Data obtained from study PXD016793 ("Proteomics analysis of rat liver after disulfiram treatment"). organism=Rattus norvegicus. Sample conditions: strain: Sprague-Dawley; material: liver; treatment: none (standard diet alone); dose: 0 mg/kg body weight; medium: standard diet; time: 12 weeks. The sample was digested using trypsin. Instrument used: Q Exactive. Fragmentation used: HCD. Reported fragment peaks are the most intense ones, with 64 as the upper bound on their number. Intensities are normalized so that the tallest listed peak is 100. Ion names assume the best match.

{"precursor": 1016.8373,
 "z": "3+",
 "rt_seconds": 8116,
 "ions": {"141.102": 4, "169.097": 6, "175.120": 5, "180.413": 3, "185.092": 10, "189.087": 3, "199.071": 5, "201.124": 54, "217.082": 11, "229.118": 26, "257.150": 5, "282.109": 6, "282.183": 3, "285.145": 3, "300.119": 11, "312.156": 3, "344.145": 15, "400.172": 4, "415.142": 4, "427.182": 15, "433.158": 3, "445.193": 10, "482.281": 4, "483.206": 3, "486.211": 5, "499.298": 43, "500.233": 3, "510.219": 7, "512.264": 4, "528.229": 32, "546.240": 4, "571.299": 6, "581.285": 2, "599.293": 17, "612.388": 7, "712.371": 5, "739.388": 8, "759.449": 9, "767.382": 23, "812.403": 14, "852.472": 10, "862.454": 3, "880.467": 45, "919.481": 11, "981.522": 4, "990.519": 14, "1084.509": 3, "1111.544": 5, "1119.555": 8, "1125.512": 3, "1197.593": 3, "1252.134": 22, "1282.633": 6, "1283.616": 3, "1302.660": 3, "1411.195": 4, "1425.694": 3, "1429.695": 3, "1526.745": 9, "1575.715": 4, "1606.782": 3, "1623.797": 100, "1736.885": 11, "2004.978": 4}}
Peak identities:
175.120 → y1
499.298 → y4
612.388 → y5
759.449 → y6
919.481 → y7
990.519 → y8
1119.555 → y9
1282.633 → y10
1429.695 → y11
1526.745 → y12
1623.797 → y13
812.403 → y13^2
1736.885 → y14
1111.544 → y19^2
1252.134 → y22^2
1302.660 → y23^2
229.118 → b2
344.145 → b3
445.193 → b4
546.240 → b5
1425.694 → b14
1606.782 → y13-NH3
427.182 → b4-H2O
528.229 → b5-H2O
201.124 → a2
141.102 → int. PA-CO
169.097 → int. PA
189.087 → int. DT-CO
199.071 → int. DT-H2O
217.082 → int. DT
282.183 → int. PAI
Best candidate: DIDTTPAISGFGHLPPFYEAC(+57.02)FIPVQR - secure
Modifications: carbamidomethylation on C21
Elemental formula: C141H206N34O40S
Species: Rattus norvegicus
Precursor neutral mass: 3047.490 Da
Residues whose order the peaks leave open: D1-I2, P6-I8, S9-H13, P24-Q26